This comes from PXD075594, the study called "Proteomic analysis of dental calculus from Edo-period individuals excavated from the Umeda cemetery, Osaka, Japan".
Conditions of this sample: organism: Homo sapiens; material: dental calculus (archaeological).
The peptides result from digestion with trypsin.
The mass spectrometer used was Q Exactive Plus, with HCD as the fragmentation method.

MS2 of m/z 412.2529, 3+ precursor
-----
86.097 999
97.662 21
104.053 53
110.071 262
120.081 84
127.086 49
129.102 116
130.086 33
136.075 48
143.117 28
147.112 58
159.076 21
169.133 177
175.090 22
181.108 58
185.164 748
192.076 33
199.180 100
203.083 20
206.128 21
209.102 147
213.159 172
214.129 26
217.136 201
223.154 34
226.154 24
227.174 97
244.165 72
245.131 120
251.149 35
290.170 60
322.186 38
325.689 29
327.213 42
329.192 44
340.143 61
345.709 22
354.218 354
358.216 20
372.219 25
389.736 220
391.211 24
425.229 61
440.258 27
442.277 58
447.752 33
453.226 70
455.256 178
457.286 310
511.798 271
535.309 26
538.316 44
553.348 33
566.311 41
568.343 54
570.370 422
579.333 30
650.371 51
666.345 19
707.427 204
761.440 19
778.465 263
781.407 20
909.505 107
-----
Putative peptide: VILMAHLGRPK - 99%
PTMs: none
Molecular formula: C56H99N17O12S
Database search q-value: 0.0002
Order not fixed by the main ion series: G8-R9
Labelled peaks: 86.097: immonium L/I, 104.053: immonium M, 110.071: immonium H, 129.102: y1-H2O+, 130.086: y1-NH3+, 147.112: y1+, 175.090: int MA-CO, 181.108: int AH-CO, 185.164: a2+, 199.180: int IL-CO, 203.083: int MA, 209.102: int AH, 213.159: b2+, 214.129: int GR, 217.136: int LM-CO, 223.154: int HL-CO, 226.154: y2-H2O+, 227.174: int IL, 244.165: y2+, 245.131: int LM, 251.149: int HL, 322.186: int AHL, 327.213: int LGR, 340.143: int MAH, 354.218: y6++, 358.216: int ILM, 389.736: b7++, 440.258: y4-NH3+, 453.226: int LMAH, 455.256: y8++, 457.286: b4+, 511.798: y9++, 553.348: y5-NH3+, 568.343: y10++, 570.370: y5+, 707.427: y6+, 761.440: y7-NH3+, 778.465: b7+, 909.505: y8+